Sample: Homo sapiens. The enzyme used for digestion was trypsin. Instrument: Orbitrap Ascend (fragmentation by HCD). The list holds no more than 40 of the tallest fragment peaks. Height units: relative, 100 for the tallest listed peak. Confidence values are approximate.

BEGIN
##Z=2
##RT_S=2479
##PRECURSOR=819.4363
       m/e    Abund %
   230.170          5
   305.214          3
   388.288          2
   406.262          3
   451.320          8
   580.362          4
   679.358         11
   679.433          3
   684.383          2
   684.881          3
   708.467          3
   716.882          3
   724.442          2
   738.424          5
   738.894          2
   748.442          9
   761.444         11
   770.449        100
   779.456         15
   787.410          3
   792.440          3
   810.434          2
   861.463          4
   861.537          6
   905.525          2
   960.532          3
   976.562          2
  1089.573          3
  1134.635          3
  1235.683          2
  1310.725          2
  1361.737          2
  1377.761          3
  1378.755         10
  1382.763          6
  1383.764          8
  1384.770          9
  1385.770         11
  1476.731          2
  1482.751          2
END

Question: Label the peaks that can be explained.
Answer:
ion	m/z
whole tag	305.21
b1	406.26
y1	451.32
y2	580.36
b4	679.36
y3	679.43
parent-98^2+	770.45
b5	792.44
parent-18^2+	810.43
b6-98	861.46
y5-98	861.54
b7-98	960.53
y6-98	976.56
b8-98	1089.57
y8-98	1134.64

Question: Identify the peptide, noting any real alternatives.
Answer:
1. [TMTpro]-TTGDIS[Phospho]VEK[TMTpro] [near certain, 99%]

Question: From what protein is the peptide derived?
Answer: Serine/threonine-protein kinase N1 (PKN1, Q16512), residues 544 to 552.

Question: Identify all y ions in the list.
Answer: y1, y2 and y3.

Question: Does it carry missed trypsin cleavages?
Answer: Missed cleavages: none.

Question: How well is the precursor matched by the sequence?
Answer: Taking 819.4358 as the calculated m/z, the error equals +0.6 ppm.